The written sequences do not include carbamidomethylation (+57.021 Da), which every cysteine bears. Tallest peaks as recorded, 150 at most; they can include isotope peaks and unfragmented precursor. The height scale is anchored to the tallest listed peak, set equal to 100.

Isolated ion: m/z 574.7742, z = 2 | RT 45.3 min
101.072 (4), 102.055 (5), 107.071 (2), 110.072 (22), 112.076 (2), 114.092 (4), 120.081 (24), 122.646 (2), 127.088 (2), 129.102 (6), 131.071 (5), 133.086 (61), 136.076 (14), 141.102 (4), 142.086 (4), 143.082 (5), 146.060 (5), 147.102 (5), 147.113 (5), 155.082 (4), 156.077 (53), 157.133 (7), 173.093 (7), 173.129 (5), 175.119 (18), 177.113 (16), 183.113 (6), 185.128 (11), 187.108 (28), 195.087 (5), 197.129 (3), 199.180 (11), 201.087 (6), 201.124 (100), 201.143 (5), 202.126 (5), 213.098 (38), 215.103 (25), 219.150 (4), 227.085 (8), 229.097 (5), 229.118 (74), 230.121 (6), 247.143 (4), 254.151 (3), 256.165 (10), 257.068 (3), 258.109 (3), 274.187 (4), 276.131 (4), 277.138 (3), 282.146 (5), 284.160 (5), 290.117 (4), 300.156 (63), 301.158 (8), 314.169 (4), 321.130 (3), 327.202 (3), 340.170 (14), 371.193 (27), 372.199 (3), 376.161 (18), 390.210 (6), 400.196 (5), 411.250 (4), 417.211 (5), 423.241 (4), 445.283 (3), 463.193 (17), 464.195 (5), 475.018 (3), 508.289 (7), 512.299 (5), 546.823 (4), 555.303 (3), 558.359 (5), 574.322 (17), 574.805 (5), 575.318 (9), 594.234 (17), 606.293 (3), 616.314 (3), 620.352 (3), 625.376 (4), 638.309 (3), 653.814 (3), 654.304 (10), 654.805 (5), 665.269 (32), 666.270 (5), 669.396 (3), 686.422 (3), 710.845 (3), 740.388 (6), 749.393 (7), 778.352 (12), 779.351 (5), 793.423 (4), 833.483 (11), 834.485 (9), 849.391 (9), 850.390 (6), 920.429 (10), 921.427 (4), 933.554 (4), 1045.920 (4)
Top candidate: DLAAIAMSYGH, 99%
Elemental formula: C50H77N13O16S; Share of listed intensity explained: 54%; Residues whose order the peaks leave open: D1-L2
Interpreted peaks:
y1	156.08
y2	213.10
y3	376.16
y4	463.19
y5	594.23
y6	665.27
y7	778.35
y8	849.39
y9	920.43
b2	229.12
b3	300.16
b4	371.19
y2-H2O	195.09
b3-H2O	282.15
a2	201.12
internal AA	143.08
internal LA-CO	157.13
internal LA	185.13
internal LAA	256.17
internal AMS	290.12
internal AAIA	327.20
Imm-H	110.07
Imm-Y	136.08
a2 13C	202.13
b2 13C	230.12
b3 13C	301.16
b4 13C	372.20
y4 13C	464.20
y6 13C	666.27
y7 13C	779.35
y8 13C	850.39
y9 13C	921.43

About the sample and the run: Enzyme: trypsin. Instrument: Q Exactive HF, HCD.